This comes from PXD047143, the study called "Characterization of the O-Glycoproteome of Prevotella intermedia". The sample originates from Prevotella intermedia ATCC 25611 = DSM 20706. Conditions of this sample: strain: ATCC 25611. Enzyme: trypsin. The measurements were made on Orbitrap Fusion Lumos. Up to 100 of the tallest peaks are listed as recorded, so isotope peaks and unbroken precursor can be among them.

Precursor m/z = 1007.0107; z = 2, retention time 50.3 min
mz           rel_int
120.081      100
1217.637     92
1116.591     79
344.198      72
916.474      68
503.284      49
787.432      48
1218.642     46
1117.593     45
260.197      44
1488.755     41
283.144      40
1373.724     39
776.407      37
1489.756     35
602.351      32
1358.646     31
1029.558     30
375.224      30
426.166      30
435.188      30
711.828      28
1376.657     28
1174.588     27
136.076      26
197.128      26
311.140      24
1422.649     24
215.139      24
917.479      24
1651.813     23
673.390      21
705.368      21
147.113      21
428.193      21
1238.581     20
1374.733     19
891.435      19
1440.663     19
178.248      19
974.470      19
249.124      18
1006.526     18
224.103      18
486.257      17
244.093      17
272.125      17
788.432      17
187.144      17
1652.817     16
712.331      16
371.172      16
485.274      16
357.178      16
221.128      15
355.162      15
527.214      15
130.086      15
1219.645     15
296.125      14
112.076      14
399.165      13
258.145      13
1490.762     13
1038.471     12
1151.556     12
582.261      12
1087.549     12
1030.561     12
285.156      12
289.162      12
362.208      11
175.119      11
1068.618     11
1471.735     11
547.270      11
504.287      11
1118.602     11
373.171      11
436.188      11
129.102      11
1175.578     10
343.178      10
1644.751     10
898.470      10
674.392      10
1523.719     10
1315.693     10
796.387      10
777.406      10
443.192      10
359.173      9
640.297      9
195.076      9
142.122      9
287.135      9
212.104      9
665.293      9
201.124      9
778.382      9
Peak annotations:
* 147.113 = y1
* 260.197 = y2
* 375.224 = y3
* 503.284 = y4
* 602.351 = y5
* 673.390 = y6
* 787.432 = y7
* 916.474 = y8
* 1029.558 = y9
* 1116.591 = y10
* 1217.637 = y11
* 1373.724 = y12
* 1488.755 = y13
* 1651.813 = y14
* 215.139 = b2
* 362.208 = b3
* 640.297 = b5
* 796.387 = b6
* 129.102 = y1-H2O
* 130.086 = y1-NH3
* 485.274 = y4-H2O
* 486.257 = y4-NH3
* 898.470 = y8-H2O
* 1471.735 = y13-NH3
* 891.435 = y15-NH3^2+
* 197.128 = b2-H2O
* 344.198 = b3-H2O
* 778.382 = b6-H2O
* 187.144 = a2
* 201.124 = SI internal
* 221.128 = TF-CO internal
* 244.093 = EN internal
* 249.124 = TF internal
* 258.145 = K(+27.99)T internal
* 272.125 = DK(+27.99) internal
* 283.144 = FY-CO internal
* 285.156 = NAV internal
* 311.140 = FY internal
* 355.162 = DK(+27.99)T-H2O internal
* 357.178 = IEN internal
* 373.171 = DK(+27.99)T internal
* 426.166 = FYD internal
* 435.188 = YDK(+27.99) internal
* 527.214 = TFYD internal
* 120.081 = Imm-F
* 136.076 = Imm-Y
* 436.188 = YDK(+27.99) internal iso1
* 504.287 = y4 iso1
* 674.392 = y6 iso1
* 788.432 = y7 iso1
* 917.479 = y8 iso1
* 1030.561 = y9 iso1
* 1117.593 = y10 iso1
* 1118.602 = y10 iso2
* 1218.642 = y11 iso1
* 1219.645 = y11 iso2
* 1374.733 = y12 iso1
* 1489.756 = y13 iso1
* 1490.762 = y13 iso2
* 1652.817 = y14 iso1
Ranked matches: {"LTFYDK(+27.99)TSIENAVQDIK": 0.90}
PTMs: formylation on K6 | Chemical formula: C90H141N21O31 | Intensity explained: 72% | Measured neutral mass: 2012.007 Da | Residues whose order the peaks leave open: L1-T2